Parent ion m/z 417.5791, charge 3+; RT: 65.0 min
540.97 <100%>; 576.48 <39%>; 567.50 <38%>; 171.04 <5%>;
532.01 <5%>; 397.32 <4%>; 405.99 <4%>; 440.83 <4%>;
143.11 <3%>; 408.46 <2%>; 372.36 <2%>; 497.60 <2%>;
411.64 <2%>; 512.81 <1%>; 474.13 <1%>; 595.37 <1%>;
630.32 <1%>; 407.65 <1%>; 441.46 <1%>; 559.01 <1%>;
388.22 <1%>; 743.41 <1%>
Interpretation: VASLHLNQLGAK
ID confidence: 99%
PTMs: none; Calculated monoisotopic mass: 1249.7143 Da; Error: +1.0 ppm; Bonds covered: 5 of 11; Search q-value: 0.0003; Source protein: Adenosylhomocysteinase (KIW84_052966, A0A9D4WQ43); Residues: 447-458; Measured neutral mass: 1249.715 Da
Peak identities: 143.11 (a2); 171.04 (b2); 440.83 (y8(2+)); 532.01 (y10-H2O(2+)); 540.97 (y10(2+)); 567.50 (y11-H2O(2+)); 576.48 (y11(2+)); 630.32 (y6); 743.41 (y7)

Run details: The specimen is from Lathyrus oleraceus. The study compares root proteome responses of a highly symbiotically responsive pea genotype (k-8274) and a low-responsive genotype (k-3358) grown in non-sterile soil. Plants were left uninoculated, given mineral nitrogen, inoculated with rhizobia, or co-inoculated with rhizobia and arbuscular mycorrhizal fungi, and roots were harvested after four weeks. This deposit holds only a subset of runs (control and rhizobia plus AMF). The protein sample was treated with trypsin for digestion. MS2 spectra: CID, acquired on LTQ Orbitrap. MS2 resolution: low (0.5 m/z tolerance).